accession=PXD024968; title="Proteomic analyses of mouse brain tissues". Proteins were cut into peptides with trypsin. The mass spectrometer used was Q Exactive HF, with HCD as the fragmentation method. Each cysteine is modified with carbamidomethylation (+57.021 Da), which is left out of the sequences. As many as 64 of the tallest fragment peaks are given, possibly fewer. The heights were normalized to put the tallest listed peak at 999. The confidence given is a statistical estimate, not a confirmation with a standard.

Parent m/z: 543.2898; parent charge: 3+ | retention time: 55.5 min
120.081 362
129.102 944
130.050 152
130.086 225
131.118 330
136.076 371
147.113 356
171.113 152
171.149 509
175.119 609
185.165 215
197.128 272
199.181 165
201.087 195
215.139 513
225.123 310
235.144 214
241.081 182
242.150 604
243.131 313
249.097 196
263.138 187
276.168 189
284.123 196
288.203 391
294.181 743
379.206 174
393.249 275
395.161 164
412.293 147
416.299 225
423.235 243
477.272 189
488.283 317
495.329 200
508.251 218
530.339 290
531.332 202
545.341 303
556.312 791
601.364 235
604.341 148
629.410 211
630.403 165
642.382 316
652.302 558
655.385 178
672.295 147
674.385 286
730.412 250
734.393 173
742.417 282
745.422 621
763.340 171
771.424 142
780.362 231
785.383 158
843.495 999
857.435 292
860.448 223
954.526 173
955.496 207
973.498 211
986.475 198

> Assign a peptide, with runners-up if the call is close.
- KLGLTEEDSVYVFK, 99%

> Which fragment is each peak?
147.11 y_1, 294.18 y_2, 393.25 y_3, 197.13 y_3++, 556.31 y_4, 655.39 y_5, 742.42 y_6, 857.44 y_7, 986.48 y_8, 412.29 b_4, 642.38 b_6, 771.42 b_7, 129.10 y_1-H2O, 130.09 y_1-NH3, 276.17 y_2-H2O, 495.33 b_5-H2O, 120.08 immonium F, 136.08 immonium Y

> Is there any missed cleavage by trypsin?
missed=1; after K1.

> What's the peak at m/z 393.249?
The signal at m/z 393.249 corresponds to y_3, namely the last 3 residues (VFK), charge 1+.